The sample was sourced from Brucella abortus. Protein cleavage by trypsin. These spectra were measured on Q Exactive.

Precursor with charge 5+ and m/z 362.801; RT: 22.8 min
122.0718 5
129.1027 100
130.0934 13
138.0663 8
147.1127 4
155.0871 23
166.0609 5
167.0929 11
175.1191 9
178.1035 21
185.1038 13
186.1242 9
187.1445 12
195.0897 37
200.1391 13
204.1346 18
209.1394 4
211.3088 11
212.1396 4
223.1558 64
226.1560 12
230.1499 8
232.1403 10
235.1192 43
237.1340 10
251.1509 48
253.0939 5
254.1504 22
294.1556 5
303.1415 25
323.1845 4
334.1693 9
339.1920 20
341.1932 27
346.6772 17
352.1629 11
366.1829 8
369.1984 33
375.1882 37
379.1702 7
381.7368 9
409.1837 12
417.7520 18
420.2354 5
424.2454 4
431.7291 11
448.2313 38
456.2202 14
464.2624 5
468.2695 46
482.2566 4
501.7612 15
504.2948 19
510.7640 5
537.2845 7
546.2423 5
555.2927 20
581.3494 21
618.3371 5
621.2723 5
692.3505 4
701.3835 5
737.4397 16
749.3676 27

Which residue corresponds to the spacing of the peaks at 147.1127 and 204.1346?
The observed gap, 57.0219, agrees with the residue mass of glycine (G), 57.0215.

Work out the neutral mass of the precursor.
Applying (m/z − 1.00728) × 5 yields 1808.969 Da.

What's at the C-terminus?
That is lysine (K).

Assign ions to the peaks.
mz,ion
129.1027,y1-H2O
448.2313,int PHVN
375.1882,y7++
749.3676,y7
341.1932,y3
555.2927,y5
339.1920,b6++
204.1346,y2
346.6772,y6++
501.7612,y10-H2O++
456.2202,y4
409.1837,int GHVD
352.1629,int HVD
431.7291,y8++
186.1242,y2-H2O
366.1829,y7-H2O++
230.1499,b2
537.2845,y5-H2O
510.7640,y10++
618.3371,int PHVNIG
294.1556,int GHV
464.2624,b4
147.1127,y1
424.2454,b8++
212.1396,b2-H2O
482.2566,y9++
692.3505,y6
323.1845,y3-H2O

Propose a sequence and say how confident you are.
1. TKPHVNIGTIGHVDHGK, 0.99

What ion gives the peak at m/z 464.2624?
At m/z 464.2624: b4, corresponding to the first 4 residues (TKPH), charge 1+.